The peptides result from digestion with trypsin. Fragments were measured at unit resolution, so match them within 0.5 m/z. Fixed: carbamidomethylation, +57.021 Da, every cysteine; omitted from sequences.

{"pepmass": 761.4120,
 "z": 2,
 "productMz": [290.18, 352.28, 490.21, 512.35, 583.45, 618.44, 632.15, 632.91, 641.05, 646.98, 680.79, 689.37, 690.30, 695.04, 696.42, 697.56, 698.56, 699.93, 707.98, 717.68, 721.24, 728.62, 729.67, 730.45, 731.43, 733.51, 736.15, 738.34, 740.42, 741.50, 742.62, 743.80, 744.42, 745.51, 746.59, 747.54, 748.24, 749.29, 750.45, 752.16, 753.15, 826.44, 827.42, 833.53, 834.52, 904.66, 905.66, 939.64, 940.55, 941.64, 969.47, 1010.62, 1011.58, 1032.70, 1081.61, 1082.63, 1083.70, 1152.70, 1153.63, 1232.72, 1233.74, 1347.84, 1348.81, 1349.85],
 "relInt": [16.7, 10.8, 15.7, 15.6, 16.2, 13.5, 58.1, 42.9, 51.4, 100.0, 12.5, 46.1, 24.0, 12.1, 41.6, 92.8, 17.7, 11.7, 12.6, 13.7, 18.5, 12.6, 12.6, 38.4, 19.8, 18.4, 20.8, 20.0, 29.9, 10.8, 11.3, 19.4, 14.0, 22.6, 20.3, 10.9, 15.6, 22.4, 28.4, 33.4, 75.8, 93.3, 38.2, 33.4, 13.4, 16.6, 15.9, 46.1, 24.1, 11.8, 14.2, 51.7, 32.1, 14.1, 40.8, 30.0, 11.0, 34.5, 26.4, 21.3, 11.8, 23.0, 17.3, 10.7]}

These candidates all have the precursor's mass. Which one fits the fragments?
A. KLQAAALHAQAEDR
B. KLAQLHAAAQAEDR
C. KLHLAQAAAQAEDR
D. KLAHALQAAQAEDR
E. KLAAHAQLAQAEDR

Candidate A: KLQAAALHAQAEDR.

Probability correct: 0.99
Matched peaks: y2 (290.18), b3-H2O (352.28), y4 (490.21), b5 (512.35), b6 (583.45), y5 (618.44), y12^2 (641.05), y6 (689.37), y6 M+1 (690.30), b7 (696.42), y13^2 (697.56), parent-H2O^2 (752.16), y7 (826.44), y7 M+1 (827.42), b8 (833.53), b8 M+1 (834.52), b9 (904.66), y8 (939.64), y8 M+1 (940.55), y9 (1010.62), y9 M+1 (1011.58), b10 (1032.70), y10 (1081.61), y10 M+1 (1082.63), y11 (1152.70), y11 M+1 (1153.63), b12 (1232.72), b12 M+1 (1233.74), b13 (1347.84), b13 M+1 (1348.81)